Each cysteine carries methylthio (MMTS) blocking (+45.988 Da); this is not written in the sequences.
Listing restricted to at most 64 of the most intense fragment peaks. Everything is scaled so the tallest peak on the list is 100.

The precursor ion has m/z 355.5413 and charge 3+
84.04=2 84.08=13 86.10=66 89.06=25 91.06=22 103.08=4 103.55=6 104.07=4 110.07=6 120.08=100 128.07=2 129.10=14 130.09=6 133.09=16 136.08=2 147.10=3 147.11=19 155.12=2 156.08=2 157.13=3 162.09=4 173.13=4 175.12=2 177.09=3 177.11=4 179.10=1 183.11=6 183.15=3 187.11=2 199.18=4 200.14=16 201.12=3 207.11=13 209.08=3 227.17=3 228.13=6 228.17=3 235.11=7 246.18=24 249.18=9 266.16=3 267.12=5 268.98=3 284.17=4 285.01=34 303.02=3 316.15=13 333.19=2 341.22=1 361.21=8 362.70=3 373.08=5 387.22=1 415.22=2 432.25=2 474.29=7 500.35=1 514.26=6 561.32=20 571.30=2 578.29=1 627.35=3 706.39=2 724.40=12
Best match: INLPLTEHK
Estimated probability: 99%
PTMs: none; Elemental formula: C48H81N13O14; Share of listed intensity explained: 34%; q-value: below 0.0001; Protein match: Mediator of RNA polymerase II transcription subunit 17 (SRB4, P32569); Location: 619-627; Protein's organism: Saccharomyces cerevisiae; Measured neutral mass: 1063.602 Da; Order taken from the database: I1-N2
Fragment matches: 86.10 [imm L/I], 147.11 [y1], 200.14 [a2], 129.10 [y1-H2O], 84.08 [imm K-NH3], 207.11 [y3++], 724.40 [y6], 130.09 [y1-NH3], 514.26 [y4], 110.07 [imm H], 228.13 [b2], 284.17 [y2], 627.35 [y5], 362.70 [y6++], 266.16 [y2-H2O], 84.04 [imm E-H2O], 706.39 [y6-H2O], 578.29 [internal-PLTEH], 341.22 [b3]

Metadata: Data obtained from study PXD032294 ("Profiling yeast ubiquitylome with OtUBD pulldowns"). Material from Saccharomyces cerevisiae was analysed. Sample conditions: material: whole cell lysate, affinity pulldown eluate; medium: YPD; time: mid-exponential phase. Proteins were subjected to digestion with trypsin. The mass spectrometer was Q Exactive.